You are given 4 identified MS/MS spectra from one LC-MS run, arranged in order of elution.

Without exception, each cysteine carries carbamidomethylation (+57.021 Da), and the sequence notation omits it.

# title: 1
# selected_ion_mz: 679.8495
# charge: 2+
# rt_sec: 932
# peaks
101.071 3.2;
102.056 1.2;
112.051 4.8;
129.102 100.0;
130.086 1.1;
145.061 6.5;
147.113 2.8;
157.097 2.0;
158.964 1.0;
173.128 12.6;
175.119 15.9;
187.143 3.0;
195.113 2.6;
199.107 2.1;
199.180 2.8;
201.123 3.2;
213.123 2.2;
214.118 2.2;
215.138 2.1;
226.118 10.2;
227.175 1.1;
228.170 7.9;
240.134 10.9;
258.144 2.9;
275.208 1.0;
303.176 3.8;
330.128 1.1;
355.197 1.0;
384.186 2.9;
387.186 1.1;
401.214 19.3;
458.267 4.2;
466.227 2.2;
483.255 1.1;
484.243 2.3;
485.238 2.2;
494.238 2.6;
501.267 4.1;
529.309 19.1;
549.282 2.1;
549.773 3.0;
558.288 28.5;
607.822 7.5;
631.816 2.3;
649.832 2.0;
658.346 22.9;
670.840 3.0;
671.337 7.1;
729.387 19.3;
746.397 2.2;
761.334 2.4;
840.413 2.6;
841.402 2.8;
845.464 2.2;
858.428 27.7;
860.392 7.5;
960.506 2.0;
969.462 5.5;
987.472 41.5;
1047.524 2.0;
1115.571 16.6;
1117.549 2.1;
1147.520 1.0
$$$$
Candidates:
1. (carb)-TVKEEAEKPER	0.99
Fragment assignments:
- immonium E, 102.056
- b1, 145.061
- y1, 175.119
- b2-H2O, 226.118
- int. VK, 228.170
- int. KE-H2O, 240.134
- int. KE, 258.144
- int. EEA, 330.128
- b3-NH3, 355.197
- y3-NH3, 384.186
- int. KEE, 387.186
- y3, 401.214
- b4-H2O, 483.255
- b4-NH3, 484.243
- y8-H2O 2+, 485.238
- y8 2+, 494.238
- b4, 501.267
- y4, 529.309
- y9-H2O 2+, 549.282
- y9-NH3 2+, 549.773
- y9 2+, 558.288
- y10 2+, 607.822
- y5, 658.346
- p-H2O 2+, 670.840
- p-NH3 2+, 671.337
- y6, 729.387
- y7-H2O, 840.413
- y7-NH3, 841.402
- y7, 858.428
- y8-H2O, 969.462
- y8, 987.472
- y9, 1115.571

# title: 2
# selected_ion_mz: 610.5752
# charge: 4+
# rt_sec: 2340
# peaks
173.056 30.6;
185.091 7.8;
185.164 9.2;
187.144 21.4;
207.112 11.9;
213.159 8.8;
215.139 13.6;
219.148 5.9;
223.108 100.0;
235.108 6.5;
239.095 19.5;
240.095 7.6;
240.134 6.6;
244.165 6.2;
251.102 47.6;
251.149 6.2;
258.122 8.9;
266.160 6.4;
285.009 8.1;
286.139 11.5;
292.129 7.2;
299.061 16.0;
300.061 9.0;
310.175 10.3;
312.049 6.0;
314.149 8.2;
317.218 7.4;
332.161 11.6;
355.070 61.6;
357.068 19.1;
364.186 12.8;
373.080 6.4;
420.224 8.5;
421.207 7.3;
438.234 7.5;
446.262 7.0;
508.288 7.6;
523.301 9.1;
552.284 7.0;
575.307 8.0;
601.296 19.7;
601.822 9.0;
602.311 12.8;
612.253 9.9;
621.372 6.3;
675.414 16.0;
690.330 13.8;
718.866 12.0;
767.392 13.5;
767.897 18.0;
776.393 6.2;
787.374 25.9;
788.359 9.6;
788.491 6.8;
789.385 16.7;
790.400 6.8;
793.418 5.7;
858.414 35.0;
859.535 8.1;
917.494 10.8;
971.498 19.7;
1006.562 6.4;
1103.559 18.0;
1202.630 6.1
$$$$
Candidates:
1. (carb)-ELLHKELPSFVGEKVDEEGLK	0.99
Fragment assignments:
- b1, 173.056
- b2, 286.139
- int. PSF-H2O, 314.149
- y3, 317.218
- int. PSF, 332.161
- y4, 446.262
- int. LHKE, 508.288
- y10 2+, 552.284
- y5, 575.307
- y11 2+, 601.822
- y6, 690.330
- y13 2+, 718.866
- y14 2+, 767.392
- y14 2+ isotope, 767.897
- b6-NH3, 776.393
- b6, 793.418
- y8, 917.494
- y10, 1103.559
- y11, 1202.630

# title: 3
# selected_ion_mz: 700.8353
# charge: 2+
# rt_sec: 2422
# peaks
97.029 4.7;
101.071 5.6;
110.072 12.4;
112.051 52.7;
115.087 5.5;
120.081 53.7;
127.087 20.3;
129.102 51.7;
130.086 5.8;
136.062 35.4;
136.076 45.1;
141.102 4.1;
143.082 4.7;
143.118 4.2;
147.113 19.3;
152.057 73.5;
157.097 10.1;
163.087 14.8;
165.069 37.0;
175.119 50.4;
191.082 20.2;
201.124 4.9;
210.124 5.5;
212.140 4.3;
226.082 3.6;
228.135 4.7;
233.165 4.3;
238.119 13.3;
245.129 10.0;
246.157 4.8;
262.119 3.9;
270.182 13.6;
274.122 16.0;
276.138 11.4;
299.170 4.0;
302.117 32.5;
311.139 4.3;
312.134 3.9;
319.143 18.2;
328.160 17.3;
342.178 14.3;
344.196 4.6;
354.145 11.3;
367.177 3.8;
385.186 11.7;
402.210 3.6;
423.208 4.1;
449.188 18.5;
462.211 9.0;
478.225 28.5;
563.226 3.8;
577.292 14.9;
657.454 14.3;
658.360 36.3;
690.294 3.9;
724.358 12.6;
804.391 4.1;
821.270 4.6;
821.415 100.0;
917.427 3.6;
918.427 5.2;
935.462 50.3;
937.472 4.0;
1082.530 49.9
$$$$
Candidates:
1. (carb)-M(ox)KFNPFVTSDR	0.99
Fragment assignments:
- immonium F, 120.081
- y1, 175.119
- b2-NH3, 302.117
- b2, 319.143
- int. PFV, 344.196
- y7-H2O 2+, 402.210
- b3-NH3, 449.188
- y4, 478.225
- b4-NH3, 563.226
- y5, 577.292
- y6, 724.358
- y7-NH3, 804.391
- y7, 821.415
- y8-NH3, 918.427
- y8, 935.462
- y9, 1082.530

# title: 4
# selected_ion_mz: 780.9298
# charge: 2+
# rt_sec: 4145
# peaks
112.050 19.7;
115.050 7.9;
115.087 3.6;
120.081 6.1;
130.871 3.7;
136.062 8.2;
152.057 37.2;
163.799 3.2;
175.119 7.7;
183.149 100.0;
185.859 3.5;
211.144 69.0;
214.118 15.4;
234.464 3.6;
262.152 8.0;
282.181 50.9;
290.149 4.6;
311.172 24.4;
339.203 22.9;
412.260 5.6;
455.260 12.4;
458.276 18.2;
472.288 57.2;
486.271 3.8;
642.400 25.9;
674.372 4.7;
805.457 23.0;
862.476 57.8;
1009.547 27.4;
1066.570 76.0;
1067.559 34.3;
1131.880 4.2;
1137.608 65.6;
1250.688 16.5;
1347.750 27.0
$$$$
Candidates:
1. (carb)-AVPLAGFGYGLPISR	0.99
Fragment assignments:
- b1, 115.050
- immonium F, 120.081
- y1, 175.119
- int. PL-CO, 183.149
- int. PL, 211.144
- b2, 214.118
- y2, 262.152
- int. PLA, 282.181
- b3, 311.172
- int. PLAG, 339.203
- y4-NH3, 455.260
- y4, 472.288
- int. PLAGF, 486.271
- y6, 642.400
- y13 2+, 674.372
- y7, 805.457
- y8, 862.476
- y9, 1009.547
- y10, 1066.570
- y11, 1137.608
- y12, 1250.688
- y13, 1347.750

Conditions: The specimen is from Homo sapiens. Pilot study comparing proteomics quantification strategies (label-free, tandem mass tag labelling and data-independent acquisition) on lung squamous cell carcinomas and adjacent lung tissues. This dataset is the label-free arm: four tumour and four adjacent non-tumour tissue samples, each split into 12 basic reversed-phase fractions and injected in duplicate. Recorded for this sample: material: lung tissue; clinical group: lung squamous cell carcinoma tumor; method: label-free LC-MS/MS, Q Exactive, basic reversed-phase fractionation; fraction: bRPLC fraction 05. Digest: trypsin. Acquired with HCD fragmentation.